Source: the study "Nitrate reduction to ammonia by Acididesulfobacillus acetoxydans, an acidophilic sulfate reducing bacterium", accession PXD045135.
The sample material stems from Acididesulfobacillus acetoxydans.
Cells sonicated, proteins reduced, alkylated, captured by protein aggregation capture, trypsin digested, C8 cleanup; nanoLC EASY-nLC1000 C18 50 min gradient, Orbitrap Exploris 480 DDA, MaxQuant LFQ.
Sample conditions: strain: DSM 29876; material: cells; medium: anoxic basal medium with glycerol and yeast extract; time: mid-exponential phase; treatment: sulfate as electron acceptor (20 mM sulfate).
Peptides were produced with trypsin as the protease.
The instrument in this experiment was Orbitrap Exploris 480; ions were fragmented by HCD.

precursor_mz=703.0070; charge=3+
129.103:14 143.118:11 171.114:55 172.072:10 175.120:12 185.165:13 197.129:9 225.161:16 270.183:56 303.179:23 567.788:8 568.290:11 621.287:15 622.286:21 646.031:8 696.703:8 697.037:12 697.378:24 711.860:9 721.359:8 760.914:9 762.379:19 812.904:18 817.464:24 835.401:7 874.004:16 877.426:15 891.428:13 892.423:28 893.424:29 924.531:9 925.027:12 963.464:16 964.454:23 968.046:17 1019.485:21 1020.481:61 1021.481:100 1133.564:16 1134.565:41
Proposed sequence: [Gln->pyro-Glu]-QIEETTSDFDREKLQER
Probability: 0.90
PTMs: cyclisation to pyroglutamate on the N-terminus
Formula: C88H139N25O35
Calculated monoisotopic mass: 2105.9865 Da
Error: +6.0 ppm
Share of listed intensity explained: 13%
Cleavages seen: 5 of 16
Source protein: Chaperonin GroEL (groEL, A0A8S0XW11)
Organism: Acididesulfobacillus acetoxydans
Fragment matches:
- y1, 175.120
- y11^2, 711.860
- y12^2, 762.379
- y13^2, 812.904
- y14^2, 877.426
- b15-18^2, 893.424
- a2, 197.129